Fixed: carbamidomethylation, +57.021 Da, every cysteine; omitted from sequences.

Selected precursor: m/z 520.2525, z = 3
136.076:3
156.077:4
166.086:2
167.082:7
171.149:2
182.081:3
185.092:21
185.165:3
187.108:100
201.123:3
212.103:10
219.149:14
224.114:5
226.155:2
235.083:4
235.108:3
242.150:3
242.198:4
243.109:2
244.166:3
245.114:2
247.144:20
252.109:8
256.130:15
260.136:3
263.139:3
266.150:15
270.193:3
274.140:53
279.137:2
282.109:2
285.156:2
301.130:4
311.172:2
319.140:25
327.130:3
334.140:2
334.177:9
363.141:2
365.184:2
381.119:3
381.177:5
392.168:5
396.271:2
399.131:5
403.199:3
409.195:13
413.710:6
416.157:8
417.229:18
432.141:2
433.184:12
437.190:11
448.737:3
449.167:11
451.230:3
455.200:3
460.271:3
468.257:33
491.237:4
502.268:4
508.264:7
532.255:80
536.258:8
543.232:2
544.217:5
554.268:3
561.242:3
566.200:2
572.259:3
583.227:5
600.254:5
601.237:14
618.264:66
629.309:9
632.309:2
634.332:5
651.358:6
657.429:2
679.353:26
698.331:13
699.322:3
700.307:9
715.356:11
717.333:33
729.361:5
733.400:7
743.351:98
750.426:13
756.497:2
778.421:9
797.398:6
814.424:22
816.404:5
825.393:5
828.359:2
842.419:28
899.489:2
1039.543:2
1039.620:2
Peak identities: 182.081: y1 +Y, 319.140: y2 +H, 433.184: y3 +N, 561.242: y4 +Q, 618.264: y5 +G, 717.333: y6 +V, 816.404: y7 +V, 270.193: b2 +RI, 417.229: b3 +M[+15.9949], 532.255: b4 +D, 629.309: b5 +P, 743.351: b6 +N, 842.419: b7 +V, 301.130: y2-H2O, 416.157: y3-NH3, 543.232: y4-H2O, 544.217: y4-NH3, 601.237: y5-NH3, 700.307: y6-NH3, 468.257: b4-CH4SO, 679.353: b6-CH4SO, 778.421: b7-CH4SO, 825.393: b7-NH3, 242.198: a2, 715.356: a6, 814.424: a7, 212.103: internal PN, 224.114: internal NH-CO, 243.109: internal QN, 252.109: internal NH, 285.156: internal VGQ, 311.172: internal PNV, 327.130: internal DPN, 437.190: internal GQNH, 136.076: immonium Y
Candidates:
  RIM[+15.9949]DPNVVGQNHY (confidence 0.99)
Modified residues: oxidation on M3 | Calculated monoisotopic mass: 1557.7358 Da | Intensity explained: 55% | Backbone bonds with an ion: 11 of 12 | Source protein: ATP synthase subunit beta, mitochondrial (atp-2, P46561) | Location: 415-427 | Organism: Caenorhabditis elegans | Neutral mass: 1557.736 Da | Residues the ladder does not order: R1-I2

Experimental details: Organism(s): Caenorhabditis elegans. The proteins had been digested by chymotrypsin.